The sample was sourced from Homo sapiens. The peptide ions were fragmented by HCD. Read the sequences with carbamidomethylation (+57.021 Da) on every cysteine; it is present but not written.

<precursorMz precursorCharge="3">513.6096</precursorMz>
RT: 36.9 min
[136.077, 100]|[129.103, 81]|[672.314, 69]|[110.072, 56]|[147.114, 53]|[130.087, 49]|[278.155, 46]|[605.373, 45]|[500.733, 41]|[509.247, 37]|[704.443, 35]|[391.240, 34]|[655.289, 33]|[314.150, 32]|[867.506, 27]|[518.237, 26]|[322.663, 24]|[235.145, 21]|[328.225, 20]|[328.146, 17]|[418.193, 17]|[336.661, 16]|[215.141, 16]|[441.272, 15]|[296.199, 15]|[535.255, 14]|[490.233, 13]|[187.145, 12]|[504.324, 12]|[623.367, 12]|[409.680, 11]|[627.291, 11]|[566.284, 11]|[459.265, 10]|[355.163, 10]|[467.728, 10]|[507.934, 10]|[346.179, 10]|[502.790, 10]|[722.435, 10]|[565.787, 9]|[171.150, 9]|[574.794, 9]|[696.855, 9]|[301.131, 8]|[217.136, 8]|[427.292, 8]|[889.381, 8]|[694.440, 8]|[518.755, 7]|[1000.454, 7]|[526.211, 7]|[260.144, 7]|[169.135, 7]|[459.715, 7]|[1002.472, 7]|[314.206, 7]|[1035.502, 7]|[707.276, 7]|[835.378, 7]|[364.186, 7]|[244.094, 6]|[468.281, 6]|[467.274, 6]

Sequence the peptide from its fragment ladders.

Precursor (3+) at m/z 513.6096: neutral mass 1537.807 Da.

From a start of water plus a proton (19.018), the y ions read from the C-terminal end:
y1 147.114: +128.096 = K
y2 278.155: +131.041 = M
y3 391.240: +113.085 = L/I
y4 504.324: +113.084 = L/I
y5 605.373: +101.049 = T
y6 704.443: +99.070 = V
y7 867.506: +163.063 = Y
Intact peptide (MH+) less the final y ion: 671.31 = unidentified residues

b series | from N-terminus | start H+ (1.007):
b? 535.255: +534.248 = unidentified residues
b? 672.314: +137.059 = H
b? 835.378: +163.064 = Y
b? 1035.502: +200.124 = a gap that fits L/I + S, or T + V (order open)

From these steps alone: <534.248>HYVTLLMK. I and L are not distinguished.

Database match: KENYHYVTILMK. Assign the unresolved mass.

- KENY: calculated 534.244, observed 534.248
Its calculated mass is 1537.796 Da, and the precursor gives 1537.807.

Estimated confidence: firm, 99%
Peak identities:
110.072: immonium H
129.103: y1-H2O
130.087: y1-NH3
136.077: immonium Y
147.114: y1
187.145: int. TI-CO
215.141: int. TI
244.094: int. EN
260.144: y2-H2O
278.155: y2
301.131: int. YH
328.146: b5-NH3^2
328.225: int. TIL
336.661: b5^2
346.179: int. YVT-H2O
355.163: b3-NH3
364.186: int. YVT
391.240: y3
409.680: b6-NH3^2
418.193: b6^2
427.292: int. VTIL
459.265: int. TILM
467.728: b7^2
502.790: y8^2
504.324: y4
507.934: precursor-NH3^3
509.247: b8-H2O^2
535.255: b4
565.787: b9-H2O^2
566.284: b9-NH3^2
574.794: b9^2
605.373: y5
655.289: b5-NH3
672.314: b5
696.855: b11^2
704.443: y6
835.378: b6
867.506: y7
1035.502: b8